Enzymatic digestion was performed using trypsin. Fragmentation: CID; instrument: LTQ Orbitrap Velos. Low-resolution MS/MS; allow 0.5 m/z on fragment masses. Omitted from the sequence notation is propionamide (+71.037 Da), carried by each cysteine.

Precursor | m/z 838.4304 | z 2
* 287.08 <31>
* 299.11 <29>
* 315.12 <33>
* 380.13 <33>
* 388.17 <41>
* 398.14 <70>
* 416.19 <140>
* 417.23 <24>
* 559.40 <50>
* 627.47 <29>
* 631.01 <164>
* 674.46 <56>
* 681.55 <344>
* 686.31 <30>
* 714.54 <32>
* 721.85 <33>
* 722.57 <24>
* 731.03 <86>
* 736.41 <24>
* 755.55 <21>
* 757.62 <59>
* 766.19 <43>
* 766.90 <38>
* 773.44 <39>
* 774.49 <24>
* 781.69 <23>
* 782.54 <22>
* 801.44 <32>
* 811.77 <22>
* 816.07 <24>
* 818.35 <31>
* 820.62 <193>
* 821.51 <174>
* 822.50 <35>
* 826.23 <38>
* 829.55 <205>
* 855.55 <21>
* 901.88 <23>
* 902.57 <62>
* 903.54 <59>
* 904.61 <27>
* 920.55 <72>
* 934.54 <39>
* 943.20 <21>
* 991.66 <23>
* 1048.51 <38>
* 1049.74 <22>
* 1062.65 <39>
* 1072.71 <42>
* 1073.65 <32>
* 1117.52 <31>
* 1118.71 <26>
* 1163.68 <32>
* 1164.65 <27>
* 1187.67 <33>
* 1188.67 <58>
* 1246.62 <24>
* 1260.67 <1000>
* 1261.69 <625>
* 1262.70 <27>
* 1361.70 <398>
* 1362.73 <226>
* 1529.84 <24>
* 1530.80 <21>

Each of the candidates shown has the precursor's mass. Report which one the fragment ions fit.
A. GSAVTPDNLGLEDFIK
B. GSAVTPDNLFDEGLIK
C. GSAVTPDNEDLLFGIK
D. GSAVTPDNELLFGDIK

Best fit: B

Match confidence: firm, 99%
Peak assignments: 1260.67 is y11+; 1261.69 is y11+ M+1; 1361.70 is y12+; 681.55 is y12++; 1362.73 is y12+ M+1; 829.55 is precursor-H2O++; 821.51 is y7+; 631.01 is y11++; 416.19 is b5+; 731.03 is y13++; 398.14 is b5-H2O+; 674.46 is y6+; 559.40 is y5+; 388.17 is a5+; 934.54 is y8+; 1048.51 is y9+; 822.50 is y7+ M+1; 315.12 is b4+; 1163.68 is y10+; 1117.52 is b11+; 1164.65 is y10+ M+1; 1118.71 is b11+ M+1; 1246.62 is b12+; 1529.84 is b15+; 417.23 is b5+ M+1; 1530.80 is b15+ M+1; 855.55 is b9+